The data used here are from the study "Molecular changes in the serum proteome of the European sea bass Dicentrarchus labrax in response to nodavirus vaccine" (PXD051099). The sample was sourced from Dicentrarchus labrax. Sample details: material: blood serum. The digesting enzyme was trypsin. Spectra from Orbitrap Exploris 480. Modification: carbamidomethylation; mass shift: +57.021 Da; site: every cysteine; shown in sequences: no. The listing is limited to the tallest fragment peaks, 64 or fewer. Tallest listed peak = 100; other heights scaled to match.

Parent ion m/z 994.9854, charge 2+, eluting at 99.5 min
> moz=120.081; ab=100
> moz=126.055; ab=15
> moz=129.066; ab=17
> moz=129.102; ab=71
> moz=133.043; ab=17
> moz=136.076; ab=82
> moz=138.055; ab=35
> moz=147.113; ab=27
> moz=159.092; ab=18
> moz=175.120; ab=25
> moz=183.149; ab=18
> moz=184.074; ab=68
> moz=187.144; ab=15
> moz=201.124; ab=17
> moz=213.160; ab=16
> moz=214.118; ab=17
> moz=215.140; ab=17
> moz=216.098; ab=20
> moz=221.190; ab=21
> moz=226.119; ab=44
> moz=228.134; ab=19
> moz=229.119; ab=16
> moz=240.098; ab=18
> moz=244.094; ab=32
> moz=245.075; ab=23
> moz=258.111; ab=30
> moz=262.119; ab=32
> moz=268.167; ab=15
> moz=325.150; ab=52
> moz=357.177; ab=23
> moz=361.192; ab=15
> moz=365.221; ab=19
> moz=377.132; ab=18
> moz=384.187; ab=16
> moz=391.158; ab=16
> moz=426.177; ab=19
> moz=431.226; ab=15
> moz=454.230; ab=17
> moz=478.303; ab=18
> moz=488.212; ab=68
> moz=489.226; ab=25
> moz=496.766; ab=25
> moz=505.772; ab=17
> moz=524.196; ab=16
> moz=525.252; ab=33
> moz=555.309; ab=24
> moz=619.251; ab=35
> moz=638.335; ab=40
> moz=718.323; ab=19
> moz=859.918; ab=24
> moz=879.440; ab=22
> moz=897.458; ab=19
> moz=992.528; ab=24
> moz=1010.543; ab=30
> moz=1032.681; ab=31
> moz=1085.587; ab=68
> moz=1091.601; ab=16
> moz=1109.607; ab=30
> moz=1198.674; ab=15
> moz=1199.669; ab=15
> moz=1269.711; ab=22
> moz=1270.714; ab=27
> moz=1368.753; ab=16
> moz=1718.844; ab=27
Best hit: CPPAVIGTTLVEQVFNED (probable)
Elemental formula: C87H137N21O30S; Monoisotopic mass: 1987.9561 Da; Mass error: +0.1 ppm; Intensity explained: 27%; Cleavages seen: 8 of 17; From protein: Cystatin fetuin-B-type domain-containing protein (A0A8P4G3X5); Taxon: Dicentrarchus labrax; Neutral mass: 1987.956 Da; Specificity: one end was not made by the enzyme; Order not fixed by the main ion series: C1-A4, G7-T9, E12-V14, N16-D18
Assigned peaks: y3 at 377.13, y4 at 524.20, b4 at 426.18, b5 at 525.25, b6 at 638.34, b9 at 897.46, b10 at 1010.54, b11 at 1109.61, y2-H2O at 245.08, b9-H2O at 879.44, b10-H2O at 992.53, b11-H2O at 1091.60, a1 at 133.04, internal PAV at 268.17, internal VEQ at 357.18, internal PPAV at 365.22, internal PPAVI at 478.30, F immonium at 120.08